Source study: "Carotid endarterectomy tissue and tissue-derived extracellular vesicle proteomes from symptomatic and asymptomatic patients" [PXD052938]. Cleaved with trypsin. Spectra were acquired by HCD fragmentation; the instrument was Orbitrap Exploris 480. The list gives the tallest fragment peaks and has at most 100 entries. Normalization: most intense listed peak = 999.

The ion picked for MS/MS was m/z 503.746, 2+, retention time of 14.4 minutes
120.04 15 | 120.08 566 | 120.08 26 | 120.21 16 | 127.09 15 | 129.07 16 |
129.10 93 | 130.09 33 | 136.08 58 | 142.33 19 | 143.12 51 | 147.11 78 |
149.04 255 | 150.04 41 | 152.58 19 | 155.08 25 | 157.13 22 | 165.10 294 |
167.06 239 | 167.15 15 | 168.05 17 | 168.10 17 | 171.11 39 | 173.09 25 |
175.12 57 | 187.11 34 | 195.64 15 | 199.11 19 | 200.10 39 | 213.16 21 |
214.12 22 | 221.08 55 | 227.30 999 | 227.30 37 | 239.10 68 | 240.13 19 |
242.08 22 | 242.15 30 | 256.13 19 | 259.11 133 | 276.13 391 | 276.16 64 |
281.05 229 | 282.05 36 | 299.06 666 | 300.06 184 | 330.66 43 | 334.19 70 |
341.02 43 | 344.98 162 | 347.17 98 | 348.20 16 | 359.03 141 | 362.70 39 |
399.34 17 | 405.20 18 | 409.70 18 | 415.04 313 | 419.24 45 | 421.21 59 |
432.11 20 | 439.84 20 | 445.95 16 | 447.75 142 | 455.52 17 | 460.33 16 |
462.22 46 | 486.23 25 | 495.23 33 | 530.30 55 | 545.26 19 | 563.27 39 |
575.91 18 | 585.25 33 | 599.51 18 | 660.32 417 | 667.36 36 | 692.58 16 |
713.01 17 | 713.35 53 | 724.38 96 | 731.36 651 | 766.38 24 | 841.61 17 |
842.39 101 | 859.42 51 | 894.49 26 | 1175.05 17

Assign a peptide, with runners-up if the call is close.
FQAPTGEEK 99%

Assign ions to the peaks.
120.08 is immonium F | 129.10 is y1-H2O | 130.09 is y1-NH3 | 147.11 is y1 | 256.13 is internal PTG | 259.11 is b2-NH3 | 276.13 is b2 | 276.16 is y2 | 330.66 is y6++ | 347.17 is b3 | 405.20 is y3 | 421.21 is y8-H2O++ | 462.22 is y4 | 495.23 is precursor-NH3++ | 545.26 is y5-H2O | 563.27 is y5 | 660.32 is y6 | 713.35 is y7-H2O | 731.36 is y7 | 842.39 is y8-NH3 | 859.42 is y8
Probably co-isolated: LGLGHNQIR, charge 2, m/z 504.29; its peaks: 171.11 is b2 | 175.12 is y1 | 530.30 is y4 | 667.36 is y5 | 724.38 is y6 | 894.49 is y8